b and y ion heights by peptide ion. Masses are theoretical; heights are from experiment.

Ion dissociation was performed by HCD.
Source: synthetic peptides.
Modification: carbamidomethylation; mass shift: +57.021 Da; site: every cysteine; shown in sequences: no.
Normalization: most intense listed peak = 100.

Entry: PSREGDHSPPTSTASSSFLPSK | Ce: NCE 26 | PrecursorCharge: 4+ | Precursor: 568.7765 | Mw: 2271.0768
质荷比;相对强度;归属
147.1128;17;y1
185.0921;10;b2
234.1448;7;y2
331.1976;100;y3
383.2107;7;y7^2+
387.8476;19;b11^3+
390.1752;7;b7^2+
426.7267;14;y8^2+
433.6912;16;b8^2+
444.2816;33;y4
482.2176;10;b9^2+
503.2306;16;b15^3+
512.7691;4;y10^2+
530.7440;4;b10^2+
544.2739;13;y16^3+
581.2678;29;b11^2+
591.3501;54;y5
624.7838;30;b12^2+
642.2842;9;b6
675.3077;75;b13^2+
678.3821;80;y6
696.6713;9;y20^3+
710.8262;80;b14^2+
754.3422;28;b15^2+
765.4141;72;y7
779.3431;7;b7
797.8582;7;b16^2+
841.3743;9;b17^2+
852.4462;84;y8
866.3751;19;b8
914.9084;17;b18^2+
923.4833;17;y9

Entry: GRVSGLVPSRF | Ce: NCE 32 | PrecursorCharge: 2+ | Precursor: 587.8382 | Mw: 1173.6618
质荷比;相对强度;归属
166.0863;11;y1
214.1299;24;b2
285.6715;1;b6^2+
313.1983;4;b3
322.1874;4;y2
383.7321;2;b8^2+
400.2303;4;b4
409.2194;2;y3
457.2518;2;b5
505.2987;64;b10^2+
506.2722;53;y4
559.3275;6;y10^2+
570.3358;35;b6
605.3406;23;y5
669.4042;100;b7
718.4246;6;y6
775.4461;23;y7
853.4890;11;b9
862.4781;50;y8
961.5466;42;y9

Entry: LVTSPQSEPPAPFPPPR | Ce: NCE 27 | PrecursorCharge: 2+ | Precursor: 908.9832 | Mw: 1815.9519
质荷比;相对强度;归属
175.1190;1;y1
213.1598;11;b2
272.1717;2;y2
314.2074;4;b3
369.2245;5;y3
401.2395;5;b4
466.2773;26;y4
488.2742;11;y9^2+
613.3456;2;y5
626.3508;2;b6
708.8671;52;y13^2+
710.3984;13;y6
713.3828;2;b7
752.3832;10;y14^2+
781.4355;1;y7
802.9070;5;y15^2+
842.4254;13;b8
852.4412;3;y16^2+
878.4883;8;y8
975.5411;100;y9
1104.5836;9;y10
1107.5681;2;b11
1191.6157;14;y11
1319.6743;4;y12
1351.6892;4;b13
1416.7271;29;y13
1503.7590;3;y14
1604.8068;4;y15

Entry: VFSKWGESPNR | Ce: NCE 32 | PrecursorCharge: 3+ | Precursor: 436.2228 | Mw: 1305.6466
质荷比;相对强度;归属
175.1190;8;y1
193.6110;4;y3^2+
247.1441;5;b2
289.1619;2;y2
386.2146;19;y3
423.1987;1;y7^2+
473.2467;31;y4
487.2462;20;y8^2+
530.7621;20;y9^2+
602.2892;9;y5
604.2964;15;y10^2+
659.3107;74;y6
845.3900;100;y7
973.4850;4;y8
1060.5171;1;y9

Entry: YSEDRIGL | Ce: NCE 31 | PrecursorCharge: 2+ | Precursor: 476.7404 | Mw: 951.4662
质荷比;相对强度;归属
132.1019;3;y1
189.1234;4;y2
251.1026;9;b2
458.3085;7;y4
573.3355;21;y5
651.2733;5;b5
702.3781;53;y6
764.3574;2;b6
789.4101;100;y7
821.3788;3;b7

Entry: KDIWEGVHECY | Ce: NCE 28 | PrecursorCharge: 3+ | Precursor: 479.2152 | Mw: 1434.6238
质荷比;相对强度;归属
182.0812;76;y1
244.1292;11;b2
272.1499;15;b4^2+
336.6712;6;b5^2+
342.1118;3;y2
357.2133;25;b3
382.6552;2;y6^2+
483.2456;22;b8^2+
543.2925;45;b4
547.7669;45;b9^2+
608.2133;9;y4
627.7822;100;b10^2+
672.3351;8;b5
707.2817;4;y5
729.3566;5;b6
764.3032;33;y6
828.4250;8;b7
893.3458;4;y7
965.4839;2;b8
1094.5265;2;b9

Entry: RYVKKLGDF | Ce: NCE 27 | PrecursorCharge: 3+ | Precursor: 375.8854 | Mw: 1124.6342
质荷比;相对强度;归属
166.0863;60;y1
281.1132;8;y2
320.1717;29;b2
338.1347;1;y3
338.2187;13;b5^2+
354.2080;2;y6^2+
394.7607;21;b6^2+
419.2401;23;b3
423.2714;19;b7^2+
451.2187;2;y4
480.7849;100;b8^2+
547.3351;17;b4
579.3137;24;y5
675.4301;9;b5
707.4086;14;y6
806.4771;1;y7

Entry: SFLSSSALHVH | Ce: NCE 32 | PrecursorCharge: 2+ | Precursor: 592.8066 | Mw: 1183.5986
质荷比;相对强度;归属
156.0768;33;y1
235.1077;100;b2
255.1452;11;y2
348.1918;16;b3
392.2041;26;y3
419.2143;6;y8^2+
435.2238;6;b4
475.7563;8;y9^2+
505.2881;13;y4
576.3253;9;y5
663.3573;18;y6
750.3893;35;y7
837.4213;91;y8
950.5054;43;y9